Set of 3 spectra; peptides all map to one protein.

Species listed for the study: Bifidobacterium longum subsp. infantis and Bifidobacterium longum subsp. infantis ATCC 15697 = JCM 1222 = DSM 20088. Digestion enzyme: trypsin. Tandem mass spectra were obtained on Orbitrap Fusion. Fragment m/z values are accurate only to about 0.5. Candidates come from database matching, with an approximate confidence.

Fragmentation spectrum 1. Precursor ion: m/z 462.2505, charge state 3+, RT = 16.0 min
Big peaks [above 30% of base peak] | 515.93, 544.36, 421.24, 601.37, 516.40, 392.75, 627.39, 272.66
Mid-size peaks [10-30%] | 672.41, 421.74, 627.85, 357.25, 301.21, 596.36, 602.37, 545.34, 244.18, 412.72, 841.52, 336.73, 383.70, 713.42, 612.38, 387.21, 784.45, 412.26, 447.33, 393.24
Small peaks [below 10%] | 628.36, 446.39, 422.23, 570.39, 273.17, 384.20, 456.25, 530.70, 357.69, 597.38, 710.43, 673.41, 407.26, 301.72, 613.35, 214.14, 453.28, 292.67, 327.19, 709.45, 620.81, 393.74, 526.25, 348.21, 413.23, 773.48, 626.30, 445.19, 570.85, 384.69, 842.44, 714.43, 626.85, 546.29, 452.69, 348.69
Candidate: MNRPITAGPGATAK (confidence 99%)
Explained peaks: y(6)²⁺ = 272.66, y(7)²⁺ or y(3)-H2O = 301.21, y(8)²⁺ = 336.73, b(6)²⁺ = 357.25, b(7)-H2O²⁺ = 383.70, y(9)²⁺ = 387.21, b(7)²⁺ = 392.75, b(8)-H2O²⁺ = 412.26, b(8)²⁺ = 421.24, y(5) = 447.33, y(6) = 544.36, y(6) 13C = 545.34, y(12)²⁺ = 570.39, y(7) = 601.37, y(7) 13C = 602.37, b(5) = 612.38, y(13)²⁺ = 627.39, y(8) = 672.41, y(8) 13C = 673.41, b(6) = 713.42, b(6) 13C = 714.43, y(9) = 773.48, b(7) = 784.45, b(8) = 841.52, b(8) 13C = 842.44

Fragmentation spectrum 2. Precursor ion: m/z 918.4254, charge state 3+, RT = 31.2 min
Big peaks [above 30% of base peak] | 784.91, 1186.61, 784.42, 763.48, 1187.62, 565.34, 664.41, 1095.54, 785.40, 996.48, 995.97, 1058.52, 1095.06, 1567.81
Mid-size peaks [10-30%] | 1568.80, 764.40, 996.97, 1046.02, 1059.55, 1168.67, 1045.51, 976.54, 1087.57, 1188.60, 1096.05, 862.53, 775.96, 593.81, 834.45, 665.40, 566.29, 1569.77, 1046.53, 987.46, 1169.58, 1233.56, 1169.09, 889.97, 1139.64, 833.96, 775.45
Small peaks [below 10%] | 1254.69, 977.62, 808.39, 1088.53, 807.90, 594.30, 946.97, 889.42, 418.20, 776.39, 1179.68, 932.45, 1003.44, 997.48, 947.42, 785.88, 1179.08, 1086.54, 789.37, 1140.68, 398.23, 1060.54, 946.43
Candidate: KPGDPYQDGEVPDTDYNVVVFENR (confidence 99%)
Explained peaks: b(4) = 398.23, y(3) = 418.20, y(4) = 565.34, y(4) 13C = 566.29, b(11)²⁺ = 593.81, y(5) = 664.41, y(5) 13C = 665.40, y(6) = 763.48, y(6) 13C = 764.40, y(13)-H2O²⁺ = 775.45, y(13)²⁺ = 784.42, b(15)²⁺ = 807.90, y(14)²⁺ = 833.96, y(7) = 862.53, b(16)²⁺ = 889.42, b(17)²⁺ = 946.43, y(8) = 976.54, y(8) 13C = 977.62, b(18)²⁺ = 995.97, b(19)²⁺ = 1045.51, b(10) = 1087.57, b(10) 13C = 1088.53, b(20)²⁺ = 1095.06, y(9) = 1139.64, y(9) 13C = 1140.68, b(21)²⁺ or b(11)-H2O = 1168.67, b(11) = 1186.61, b(11) 13C = 1187.62, b(22)²⁺ = 1233.56, y(10) = 1254.69, y(13) = 1567.81, y(13) 13C = 1568.80

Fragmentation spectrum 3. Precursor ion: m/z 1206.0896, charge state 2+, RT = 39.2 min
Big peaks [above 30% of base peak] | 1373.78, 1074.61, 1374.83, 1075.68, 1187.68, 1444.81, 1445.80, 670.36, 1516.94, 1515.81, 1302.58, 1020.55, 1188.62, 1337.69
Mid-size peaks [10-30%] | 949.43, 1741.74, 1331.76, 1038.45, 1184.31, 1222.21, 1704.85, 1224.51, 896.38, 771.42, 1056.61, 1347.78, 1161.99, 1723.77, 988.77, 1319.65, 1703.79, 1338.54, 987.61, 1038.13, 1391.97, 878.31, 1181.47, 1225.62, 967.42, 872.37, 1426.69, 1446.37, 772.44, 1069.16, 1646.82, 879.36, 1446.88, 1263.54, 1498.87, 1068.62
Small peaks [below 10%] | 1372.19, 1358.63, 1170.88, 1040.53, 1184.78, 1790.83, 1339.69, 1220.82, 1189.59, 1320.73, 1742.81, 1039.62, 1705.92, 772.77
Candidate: YLAGSESGMAAWISDTTPELIAK (confidence 99%)
Explained peaks: y(6) = 670.36, y(7) = 771.42, y(8) = 872.37, b(9)-H2O = 878.31, b(9) = 896.38, b(10)-H2O = 949.43, b(10) = 967.42, y(9) = 987.61, b(11) = 1038.45, b(11) 13C = 1039.62, y(10) = 1074.61, y(10) 13C = 1075.68, y(11) = 1187.68, y(11) 13C = 1188.62, b(12) = 1224.51, b(12) 13C = 1225.62, b(13)-H2O = 1319.65, b(13)-H2O 13C = 1320.73, b(13) = 1337.69, b(13) 13C = 1338.54, y(12) = 1373.78, y(12) 13C = 1374.83, y(13) = 1444.81, y(13) 13C = 1445.80, y(14) = 1515.81, y(14) 13C = 1516.94, y(15) = 1646.82, y(16) = 1703.79, b(17)-H2O = 1723.77, b(17) = 1741.74, b(17) 13C = 1742.81, y(17) = 1790.83

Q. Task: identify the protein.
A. Galactose-1-phosphate uridylyltransferase (Blon_2063, B7GUI1, Bifidobacterium longum).

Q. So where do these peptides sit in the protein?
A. MNRPITAGPGATAK (93-106), KPGDPYQDGEVPDTDYNVVVFENR (114-137), YLAGSESGMAAWISDTTPELIAK (382-404).

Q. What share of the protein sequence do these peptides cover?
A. A total of 61 of 416 residues (15%).